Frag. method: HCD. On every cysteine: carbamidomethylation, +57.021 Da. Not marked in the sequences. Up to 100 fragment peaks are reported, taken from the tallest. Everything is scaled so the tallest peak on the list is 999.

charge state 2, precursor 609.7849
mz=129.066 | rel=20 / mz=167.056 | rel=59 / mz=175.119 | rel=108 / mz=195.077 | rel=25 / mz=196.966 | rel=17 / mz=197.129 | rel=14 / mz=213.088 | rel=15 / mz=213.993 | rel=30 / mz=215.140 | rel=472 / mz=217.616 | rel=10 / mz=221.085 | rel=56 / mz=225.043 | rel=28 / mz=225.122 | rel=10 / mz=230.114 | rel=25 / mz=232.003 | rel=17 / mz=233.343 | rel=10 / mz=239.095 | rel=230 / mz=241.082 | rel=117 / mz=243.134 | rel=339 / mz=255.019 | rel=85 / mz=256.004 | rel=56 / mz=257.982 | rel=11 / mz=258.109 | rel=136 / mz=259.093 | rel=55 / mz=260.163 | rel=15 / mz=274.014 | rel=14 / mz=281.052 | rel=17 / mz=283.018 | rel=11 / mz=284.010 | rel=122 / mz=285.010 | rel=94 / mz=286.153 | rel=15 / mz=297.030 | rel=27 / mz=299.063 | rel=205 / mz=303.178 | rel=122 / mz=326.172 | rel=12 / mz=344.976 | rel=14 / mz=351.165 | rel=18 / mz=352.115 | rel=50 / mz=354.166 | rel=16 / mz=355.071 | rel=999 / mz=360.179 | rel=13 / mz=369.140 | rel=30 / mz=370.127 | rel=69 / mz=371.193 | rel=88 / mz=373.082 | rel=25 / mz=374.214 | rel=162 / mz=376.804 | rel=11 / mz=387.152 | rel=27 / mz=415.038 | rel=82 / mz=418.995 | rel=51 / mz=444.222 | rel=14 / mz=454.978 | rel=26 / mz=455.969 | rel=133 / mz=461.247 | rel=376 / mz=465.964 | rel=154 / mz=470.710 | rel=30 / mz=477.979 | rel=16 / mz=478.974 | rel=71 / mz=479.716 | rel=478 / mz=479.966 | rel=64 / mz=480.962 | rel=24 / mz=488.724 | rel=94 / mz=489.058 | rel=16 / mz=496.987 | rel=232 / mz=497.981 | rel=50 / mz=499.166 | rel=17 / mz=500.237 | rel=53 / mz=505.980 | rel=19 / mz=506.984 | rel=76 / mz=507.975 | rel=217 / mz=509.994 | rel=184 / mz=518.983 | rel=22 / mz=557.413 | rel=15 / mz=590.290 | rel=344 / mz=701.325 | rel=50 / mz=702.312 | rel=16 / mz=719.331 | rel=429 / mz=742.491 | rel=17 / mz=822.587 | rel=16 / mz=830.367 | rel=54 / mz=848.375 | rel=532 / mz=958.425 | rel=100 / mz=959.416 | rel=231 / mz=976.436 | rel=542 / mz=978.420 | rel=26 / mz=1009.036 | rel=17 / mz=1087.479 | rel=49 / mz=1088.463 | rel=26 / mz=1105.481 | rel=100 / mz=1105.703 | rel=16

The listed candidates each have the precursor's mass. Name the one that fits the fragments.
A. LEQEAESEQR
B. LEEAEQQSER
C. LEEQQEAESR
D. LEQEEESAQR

D fits best.

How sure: confident
Annotation: 175.119 = y1, 215.140 = a2, 225.122 = b2-H2O, 230.114 = internal EQ-CO, 241.082 = internal EE-H2O, 243.134 = b2, 258.109 = internal EQ, 259.093 = internal EE, 286.153 = y2-NH3, 303.178 = y2, 351.165 = y6-H2O++, 354.166 = b3-NH3, 369.140 = internal EQE-H2O, 371.193 = b3, 374.214 = y3, 387.152 = internal EQE, 444.222 = y4-NH3, 461.247 = y4, 479.716 = y8-H2O++, 488.724 = y8++, 500.237 = b4, 590.290 = y5, 701.325 = y6-H2O, 702.312 = y6-NH3, 719.331 = y6, 830.367 = y7-H2O, 848.375 = y7, 958.425 = y8-H2O, 959.416 = y8-NH3, 976.436 = y8, 1105.481 = y9